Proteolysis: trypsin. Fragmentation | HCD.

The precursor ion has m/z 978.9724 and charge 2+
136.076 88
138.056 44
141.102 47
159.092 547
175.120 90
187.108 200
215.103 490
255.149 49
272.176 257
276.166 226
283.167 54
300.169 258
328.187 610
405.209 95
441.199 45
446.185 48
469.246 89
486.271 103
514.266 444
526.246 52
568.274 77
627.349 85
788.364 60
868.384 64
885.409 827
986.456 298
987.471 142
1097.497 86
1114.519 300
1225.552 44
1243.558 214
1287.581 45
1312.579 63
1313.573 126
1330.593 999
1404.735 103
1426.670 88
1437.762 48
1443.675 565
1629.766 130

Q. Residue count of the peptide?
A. 16 residues long.

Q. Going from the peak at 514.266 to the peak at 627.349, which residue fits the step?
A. Measured gap 113.083 versus residue mass 113.084: a match to leucine or isoleucine (L/I).

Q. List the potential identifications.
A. DVLWISEQTPGYYETR [very strong]

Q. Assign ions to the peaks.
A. {"y1": 175.120, "y2": 276.166, "y3": 405.209, "y4": 568.274, "y6": 788.364, "y7": 885.409, "y8": 986.456, "y9": 1114.519, "y10": 1243.558, "y11": 1330.593, "y12": 1443.675, "y13": 1629.766, "b2": 215.103, "b3": 328.187, "b4": 514.266, "b5": 627.349, "y7-NH3": 868.384, "y9-NH3": 1097.497, "y10-H2O": 1225.552, "y11-H2O": 1312.579, "y11-NH3": 1313.573, "a2": 187.108, "a4": 486.271, "internal LW-CO": 272.176, "internal LW": 300.169, "internal SEQT": 446.185, "imm(Y)": 136.076, "imm(W)": 159.092}

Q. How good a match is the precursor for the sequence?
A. theoretical_mz=978.9705; error=+1.9 ppm.

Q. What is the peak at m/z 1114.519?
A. The m/z 1114.519 peak is y9, meaning the last 9 residues (QTPGYYETR), charge 1+.